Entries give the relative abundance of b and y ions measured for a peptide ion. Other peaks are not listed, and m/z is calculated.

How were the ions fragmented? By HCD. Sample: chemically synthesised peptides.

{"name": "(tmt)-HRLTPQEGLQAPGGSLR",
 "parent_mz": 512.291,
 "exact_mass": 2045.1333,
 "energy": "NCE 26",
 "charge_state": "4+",
 "mz_values": [175.12,293.67,329.19,364.54,369.23,383.55,421.25,432.26,463.93,481.79,487.61,489.28,546.31,574.82,586.33,631.36,657.37,695.39,730.91,785.43],
 "intensity_values": [2.00,100.00,5.00,3.00,1.00,9.00,3.00,5.00,3.00,5.00,8.00,25.00,7.00,64.01,89.99,64.99,14.00,91.99,60.99,2.00],
 "annotation": ["y1","y6^2","y7^2","b7^3","b4^2","b8^3","b9^3","y4","b10^3","b6^2","b11^3","y5","b7^2","b8^2","y6","b9^2","y7","b10^2","b11^2","y8"]}

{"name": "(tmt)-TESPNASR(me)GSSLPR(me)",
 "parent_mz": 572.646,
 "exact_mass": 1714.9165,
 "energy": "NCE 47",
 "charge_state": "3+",
 "mz_values": [189.13,286.19,331.22,399.27,400.74,444.26,460.26,479.78,486.30,536.80,543.79,547.29,572.30,573.34,585.32,615.82,628.84,630.36,644.35,659.33,693.36,715.88,758.39,829.43,916.46,1230.63],
 "intensity_values": [58.98,29.00,20.00,6.00,3.00,3.00,58.01,2.00,13.00,2.00,2.00,100.00,4.00,17.00,7.00,3.00,12.00,62.01,5.00,18.99,6.00,3.00,33.01,9.00,5.00,2.00],
 "annotation": ["y1","y2","b1","y3","y7^2","y8^2","b2","y9^2","y4","y10^2","b8^2","b3","b9^2","y5","y11^2","b10^2","y12^2","y6","b4","b11^2","y13^2","b12^2","b5","b6","b7","b10"]}

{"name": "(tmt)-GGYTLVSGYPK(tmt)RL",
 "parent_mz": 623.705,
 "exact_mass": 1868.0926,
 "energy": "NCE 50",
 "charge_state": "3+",
 "mz_values": [132.10,287.19,288.20,344.21,371.76,453.29,507.28,574.85,608.32,721.41,742.51,820.48,907.51,962.60,964.53,1049.63,1148.70,1261.78,1362.83],
 "intensity_values": [1.00,21.00,12.00,54.00,2.00,3.00,83.98,2.00,100.00,37.99,6.00,9.00,5.00,3.00,5.00,6.00,6.00,2.00,1.00],
 "annotation": ["y1","b1","y2","b2","y4^2","y5^2","b3","y8^2","b4","b5","y4","b6","b7","y6","b8","y7","y8","y9","y10"]}

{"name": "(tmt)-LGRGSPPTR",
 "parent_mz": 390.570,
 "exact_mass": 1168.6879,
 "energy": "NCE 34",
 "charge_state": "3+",
 "mz_values": [175.12,235.64,276.17,278.69,307.20,343.25,350.72,373.22,399.25,400.28,414.23,447.77,470.27,557.30,614.33],
 "intensity_values": [100.00,14.00,2.00,8.00,9.00,9.00,58.98,27.00,5.00,7.00,7.00,8.00,32.01,6.00,14.00],
 "annotation": ["y1","y4^2","y2","b3^2","b4^2","b1","b5^2","y3","b6^2","b2","y8^2","b7^2","y4","y5","y6"]}

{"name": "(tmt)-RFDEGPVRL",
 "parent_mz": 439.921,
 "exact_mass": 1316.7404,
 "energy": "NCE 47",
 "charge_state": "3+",
 "mz_values": [132.10,193.64,194.14,242.67,267.17,271.18,288.20,324.69,386.27,387.27,389.21,417.72,466.25,466.75,484.32,515.78,533.34,541.35,648.37,670.39,777.41,785.42,834.43,932.48],
 "intensity_values": [3.00,25.00,3.00,3.00,2.00,17.00,8.00,100.00,5.00,16.00,25.00,54.98,11.00,5.00,11.00,2.00,3.00,16.00,4.00,5.00,2.00,2.00,5.00,1.00],
 "annotation": ["y1","b1^2","y3^2","y4^2","b2^2","y5^2","y2","b3^2","b1","y3","b4^2","b5^2","b6^2","y8^2","y4","b7^2","b2","y5","b3","y6","b4","y7","b5","y8"]}

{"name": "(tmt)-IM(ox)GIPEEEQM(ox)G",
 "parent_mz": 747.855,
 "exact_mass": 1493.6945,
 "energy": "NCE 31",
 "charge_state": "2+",
 "mz_values": [223.07,343.25,351.13,490.29,547.31,660.40,835.31,886.49,1015.53,1144.58,1272.63],
 "intensity_values": [32.01,4.00,8.00,3.00,8.00,100.00,9.00,15.00,15.00,17.00,11.00],
 "annotation": ["y2","b1","y3","b2","b3","b4","y7","b6","b7","b8","b9"]}

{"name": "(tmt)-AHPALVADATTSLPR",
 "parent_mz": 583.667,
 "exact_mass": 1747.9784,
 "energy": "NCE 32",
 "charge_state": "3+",
 "mz_values": [175.12,219.64,268.16,272.17,301.21,303.68,360.22,385.26,409.76,438.27,445.28,472.29,502.79,538.31,573.34,588.83,606.36,656.37,674.38,719.44,745.42,818.51,860.45,889.55,931.48,1030.55,1143.64],
 "intensity_values": [2.00,2.00,9.00,6.00,3.00,96.00,100.00,3.00,25.00,41.99,8.00,7.00,28.00,5.00,14.00,2.00,12.00,2.00,18.99,10.00,20.00,3.00,27.00,1.00,36.01,14.00,7.00],
 "annotation": ["y1","b2^2","b3^2","y2","b1","b4^2","b5^2","y3","b6^2","b2","b7^2","y4","b8^2","b9^2","y5","b10^2","b4","y13^2","y6","b5","y7","b6","y8","b7","y9","y10","y11"]}

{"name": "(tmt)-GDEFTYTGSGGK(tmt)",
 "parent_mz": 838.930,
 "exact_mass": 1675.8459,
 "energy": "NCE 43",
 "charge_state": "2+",
 "mz_values": [287.19,376.28,402.22,433.30,490.32,531.26,577.35,634.37,678.33,735.42,779.38,898.48,942.44,999.53,1043.49,1100.51,1187.54],
 "intensity_values": [18.01,22.00,100.00,13.00,26.00,73.00,17.00,32.01,39.99,26.00,32.01,14.00,11.00,12.00,4.00,7.00,3.00],
 "annotation": ["b1","y1","b2","y2","y3","b3","y4","y5","b4","y6","b5","y7","b6","y8","b7","b8","b9"]}

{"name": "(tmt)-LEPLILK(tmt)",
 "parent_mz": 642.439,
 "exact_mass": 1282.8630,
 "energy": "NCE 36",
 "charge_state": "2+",
 "mz_values": [343.25,376.28,472.30,489.36,569.35,602.44,682.43,715.53,795.52,812.58,908.60,941.62],
 "intensity_values": [39.99,32.01,89.01,33.01,2.00,16.00,18.01,3.00,28.00,100.00,11.00,28.00],
 "annotation": ["b1","y1","b2","y2","b3","y3","b4","y4","b5","y5","b6","y6"]}

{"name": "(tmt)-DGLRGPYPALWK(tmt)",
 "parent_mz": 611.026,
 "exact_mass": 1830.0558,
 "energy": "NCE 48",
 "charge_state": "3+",
 "mz_values": [336.21,345.20,364.72,376.28,402.22,413.24,494.77,515.30,543.30,562.36,578.82,635.36,671.40,675.44,728.43,743.94,746.48,825.48,843.53,988.54,1006.59,1085.59,1156.63,1269.72],
 "intensity_values": [29.00,39.99,8.00,100.00,47.00,7.00,14.00,47.00,30.00,77.00,20.00,4.00,9.00,26.00,2.00,5.00,15.00,3.00,18.99,4.00,3.00,4.00,6.00,3.00],
 "annotation": ["b4^2","b1","b5^2","y1","b2","b6^2","b7^2","b3","b8^2","y2","b9^2","b10^2","b4","y3","b5","y11^2","y4","b6","y5","b7","y6","b8","b9","b10"]}